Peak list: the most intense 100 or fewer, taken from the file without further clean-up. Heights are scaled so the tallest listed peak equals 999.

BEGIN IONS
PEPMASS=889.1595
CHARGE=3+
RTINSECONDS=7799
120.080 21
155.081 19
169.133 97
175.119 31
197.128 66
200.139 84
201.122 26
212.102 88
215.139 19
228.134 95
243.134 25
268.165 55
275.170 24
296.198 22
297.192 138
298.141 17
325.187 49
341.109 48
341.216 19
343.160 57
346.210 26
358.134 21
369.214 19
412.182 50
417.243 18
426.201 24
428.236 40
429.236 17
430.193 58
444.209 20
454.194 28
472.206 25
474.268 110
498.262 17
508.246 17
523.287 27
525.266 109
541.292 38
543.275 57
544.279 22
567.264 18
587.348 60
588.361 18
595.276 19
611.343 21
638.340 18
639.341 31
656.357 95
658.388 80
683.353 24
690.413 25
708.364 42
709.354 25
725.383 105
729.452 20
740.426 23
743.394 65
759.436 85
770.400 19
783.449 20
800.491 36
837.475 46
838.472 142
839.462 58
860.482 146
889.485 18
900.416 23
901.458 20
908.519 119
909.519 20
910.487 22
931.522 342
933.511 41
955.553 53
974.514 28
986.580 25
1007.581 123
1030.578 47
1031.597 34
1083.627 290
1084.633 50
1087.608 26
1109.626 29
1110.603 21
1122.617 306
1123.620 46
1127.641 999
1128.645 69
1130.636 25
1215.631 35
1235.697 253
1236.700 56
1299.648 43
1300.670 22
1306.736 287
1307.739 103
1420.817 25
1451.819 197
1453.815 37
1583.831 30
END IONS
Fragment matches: 275.170 is y3+ | 346.210 is y4+ | 417.243 is y5+ | 474.268 is y6+ | 587.348 is y7+ | 658.388 is y8+ | 759.436 is y9+ | 860.482 is y10+ | 931.522 is y11+ | 1030.578 is y12+ | 1127.641 is y13+ | 1451.819 is y17+ | 228.134 is b2+ | 343.160 is b3+ | 430.193 is b4+ | 543.275 is b5+ | 656.357 is b6+ | 743.394 is b7+ | 955.553 is b9+ | 201.122 is y2-NH3+ | 1109.626 is y13-H2O+ | 1110.603 is y13-NH3+ | 412.182 is b4-H2O+ | 525.266 is b5-H2O+ | 638.340 is b6-H2O+ | 725.383 is b7-H2O+ | 838.472 is b8-H2O+ | 200.139 is a2+ | 155.081 is int. PG | 169.133 is int. PV-CO | 197.128 is int. PV | 212.102 is int. PGG | 268.165 is int. GIP | 325.187 is int. PGGI | 341.216 is int. IVQ | 369.214 is int. PVAT | 429.236 is int. LDSL | 544.279 is b5+ isotope | 1128.645 is y13+ isotope
Peptide candidates:
#1 [+57.0215]-GLDSLLSIVQMPGGIPVATTAIGAAGAK	35%
#2 [+57.0215]-GIDSLLSIVQMPGGIPVATTAIGAAGAK	35%
Mass alone cannot separate the I and L versions.

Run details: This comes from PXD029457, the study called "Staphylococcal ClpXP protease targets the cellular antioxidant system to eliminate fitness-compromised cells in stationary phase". Sample organism: Staphylococcus aureus. The study asks how Staphylococcus aureus maintains population fitness in stationary phase after growth with excess glucose, proposing that acetate-induced protein damage triggers ClpXP-dependent cell death by degrading antioxidant capacity. Proteomes of a clpP mutant and wild type were compared in stationary phase, with three biological replicates per group. Proteins were cut into peptides with trypsin. The mass spectrometer used for acquisition was Orbitrap Fusion Lumos.